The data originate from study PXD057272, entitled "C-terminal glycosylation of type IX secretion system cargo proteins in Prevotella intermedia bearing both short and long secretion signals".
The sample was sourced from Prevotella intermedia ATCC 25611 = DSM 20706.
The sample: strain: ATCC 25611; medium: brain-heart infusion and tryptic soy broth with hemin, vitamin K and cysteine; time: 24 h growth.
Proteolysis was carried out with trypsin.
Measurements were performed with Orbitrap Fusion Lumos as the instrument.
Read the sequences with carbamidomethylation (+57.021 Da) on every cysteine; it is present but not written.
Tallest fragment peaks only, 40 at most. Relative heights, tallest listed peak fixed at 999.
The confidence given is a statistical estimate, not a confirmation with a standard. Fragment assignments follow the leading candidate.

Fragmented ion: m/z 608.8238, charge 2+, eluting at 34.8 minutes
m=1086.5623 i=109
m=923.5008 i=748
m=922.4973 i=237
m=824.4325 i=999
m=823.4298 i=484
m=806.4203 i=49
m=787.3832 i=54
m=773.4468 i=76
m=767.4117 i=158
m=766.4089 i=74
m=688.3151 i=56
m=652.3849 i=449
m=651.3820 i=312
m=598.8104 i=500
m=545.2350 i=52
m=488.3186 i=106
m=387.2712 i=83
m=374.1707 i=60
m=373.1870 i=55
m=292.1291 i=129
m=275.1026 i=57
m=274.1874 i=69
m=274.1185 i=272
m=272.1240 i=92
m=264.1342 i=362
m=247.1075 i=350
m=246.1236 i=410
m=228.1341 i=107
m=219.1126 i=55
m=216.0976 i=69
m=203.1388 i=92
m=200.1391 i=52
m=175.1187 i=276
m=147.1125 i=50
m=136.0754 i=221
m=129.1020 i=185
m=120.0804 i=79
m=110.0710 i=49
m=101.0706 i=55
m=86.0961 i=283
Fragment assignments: [(203.1388, "y2"), (773.4468, "y7"), (228.1341, "b2"), (200.1391, "a2"), (86.0961, "Imm-L/I")]
Proposed sequence: INSEDDKIVLA
Estimated probability: 90%
Other possibilities: none
PTMs: none
Elemental formula: C52H89N13O20
Calculated mass: 1215.6347 Da
Precursor mass error: -1.3 ppm
Explained intensity: 8%
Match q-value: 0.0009
Measured neutral mass: 1215.633 Da
Stretches of unproven order: I1-N2, S3-E4, D5-V9, L10-A11
Likely co-fragmented peptide: QYVGDYTLVR, charge 2, m/z 607.31; its peaks: y1 175.1187, y2 274.1874, b2 292.1291, y3 387.2712, y4 488.3186, y5 651.3820, y6 766.4089, y7 823.4298, y8 922.4973